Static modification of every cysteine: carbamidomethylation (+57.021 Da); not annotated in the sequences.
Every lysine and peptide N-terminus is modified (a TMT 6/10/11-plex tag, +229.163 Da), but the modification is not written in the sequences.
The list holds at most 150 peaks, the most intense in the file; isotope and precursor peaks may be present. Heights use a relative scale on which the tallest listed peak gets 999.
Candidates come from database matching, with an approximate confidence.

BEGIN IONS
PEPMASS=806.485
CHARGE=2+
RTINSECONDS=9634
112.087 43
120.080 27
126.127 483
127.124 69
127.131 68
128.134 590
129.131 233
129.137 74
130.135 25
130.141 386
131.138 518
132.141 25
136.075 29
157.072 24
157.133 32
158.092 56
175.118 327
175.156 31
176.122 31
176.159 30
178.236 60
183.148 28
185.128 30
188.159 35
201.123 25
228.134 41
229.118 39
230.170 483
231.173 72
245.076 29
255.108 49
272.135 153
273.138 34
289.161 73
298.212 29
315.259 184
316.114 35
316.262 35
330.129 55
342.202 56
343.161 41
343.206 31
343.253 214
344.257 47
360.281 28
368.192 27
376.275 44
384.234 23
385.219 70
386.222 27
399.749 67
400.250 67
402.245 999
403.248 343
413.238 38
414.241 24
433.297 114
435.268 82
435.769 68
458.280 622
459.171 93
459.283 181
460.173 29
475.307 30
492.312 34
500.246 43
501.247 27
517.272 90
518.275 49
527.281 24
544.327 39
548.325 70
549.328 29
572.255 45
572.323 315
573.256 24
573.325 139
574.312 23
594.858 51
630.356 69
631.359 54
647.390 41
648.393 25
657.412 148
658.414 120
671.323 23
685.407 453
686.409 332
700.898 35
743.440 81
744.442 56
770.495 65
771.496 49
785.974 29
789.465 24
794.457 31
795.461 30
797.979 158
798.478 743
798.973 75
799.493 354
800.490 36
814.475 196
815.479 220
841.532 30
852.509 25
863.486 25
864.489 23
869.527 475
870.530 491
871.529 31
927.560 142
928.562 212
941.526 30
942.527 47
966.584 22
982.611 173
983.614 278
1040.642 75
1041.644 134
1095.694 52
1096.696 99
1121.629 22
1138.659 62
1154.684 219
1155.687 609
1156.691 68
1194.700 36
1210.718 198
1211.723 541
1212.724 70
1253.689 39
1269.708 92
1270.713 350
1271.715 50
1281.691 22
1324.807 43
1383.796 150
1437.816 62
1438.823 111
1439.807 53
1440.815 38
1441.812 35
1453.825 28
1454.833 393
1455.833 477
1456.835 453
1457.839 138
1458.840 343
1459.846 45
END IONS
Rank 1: LDNLIAILDINR
Match confidence: 0.99
Modified residues: only the fixed ones
Formula: C69[13C]4H127N18[15N]O21
Bonds covered: 11 of 11
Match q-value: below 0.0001
Order not fixed by the main ion series: none
Peak identities: y3 402.245; b2 458.280; tag reporter 128.134; tag reporter 131.138; b6 isotope 870.530; tag reporter 126.127; tag ion 230.170; b6 869.527; b4 685.407; tag reporter 130.141; y3 isotope 403.248; b4 isotope 686.409; y1 175.118; b3 572.323; tag reporter 129.131; y10 1154.684; b1 343.253; b9 1210.718; y7 814.475; a1 315.259; b2 isotope 459.283; b7 982.611; y2-NH3 272.135; a4 657.412; y8 927.560; b3 isotope 573.325; a4 isotope 658.414; y11 1269.708; y4 517.272; y6 743.440; y9 1040.642; tag reporter 129.137; y2 289.161; tag ion isotope 231.173; y3-NH3 385.219; y5 630.356; tag reporter 127.124; tag reporter 127.131; y6 isotope 744.442; internal ILD 342.202; y1-NH3 158.092; y5 isotope 631.359; b8 1095.694; y4 isotope 518.275; b1 isotope 344.257; R-NH3 immonium 112.087; y4-NH3 500.246; internal NL 228.134; internal DNL 343.161; a3 544.327; internal LD 229.118; internal AILD 413.238; a1 isotope 316.262; y2-NH3 isotope 273.138; internal IA-CO 157.133; b6 2nd isotope 871.529; y1 isotope 176.122; internal IA 185.128; a6 841.532; internal LIA 298.212; y3-NH3 isotope 386.222; y4-NH3 isotope 501.247; tag reporter isotope 132.141; tag reporter 130.135; internal LD-CO 201.123; b6-NH3 852.509; y3-H2O 384.234

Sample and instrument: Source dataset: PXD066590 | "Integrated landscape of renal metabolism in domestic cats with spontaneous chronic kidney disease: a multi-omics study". Material from Felis catus was analysed. Sample details: material: kidney cortex. Digestion enzyme: trypsin. Spectra were acquired on Orbitrap Fusion Lumos.